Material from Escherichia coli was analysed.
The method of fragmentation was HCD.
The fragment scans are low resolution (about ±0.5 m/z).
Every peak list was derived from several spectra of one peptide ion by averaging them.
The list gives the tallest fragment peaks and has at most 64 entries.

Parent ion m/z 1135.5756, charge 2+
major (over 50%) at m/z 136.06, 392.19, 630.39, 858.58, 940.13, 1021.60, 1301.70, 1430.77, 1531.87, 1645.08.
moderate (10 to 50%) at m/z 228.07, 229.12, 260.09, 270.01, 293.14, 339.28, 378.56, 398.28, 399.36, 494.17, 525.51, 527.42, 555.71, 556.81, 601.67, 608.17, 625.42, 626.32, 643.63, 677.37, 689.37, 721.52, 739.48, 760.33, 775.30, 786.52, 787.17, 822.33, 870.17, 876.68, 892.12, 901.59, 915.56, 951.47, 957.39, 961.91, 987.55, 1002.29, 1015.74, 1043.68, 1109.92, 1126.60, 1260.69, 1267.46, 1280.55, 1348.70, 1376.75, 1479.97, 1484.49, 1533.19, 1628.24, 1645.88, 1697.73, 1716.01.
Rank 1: EVYYALTEEEKEGVLEQLK
Reliability: near certain, 99%
PTMs: none | Monoisotopic mass: 2269.1366 Da | Bond coverage: 12 of 18 | Order not fixed by the main ion series: E1-V2, G13-V14, L15-Q17, L18-K19
Matched peaks:
- 136.06: imm(Y)
- 229.12: b2
- 260.09: y2
- 392.19: b3
- 527.42: a4
- 608.17: b5-H2O
- 626.32: b5
- 630.39: y5
- 721.52: b6-H2O
- 739.48: b6
- 786.52: y7
- 858.58: y15 2+
- 915.56: y8
- 940.13: y16 2+
- 951.47: b8-H2O
- 1021.60: y17 2+
- 1043.68: y9
- 1126.60: p-H2O 2+
- 1301.70: y11
- 1430.77: y12
- 1531.87: y13
- 1645.08: y14
- 1716.01: y15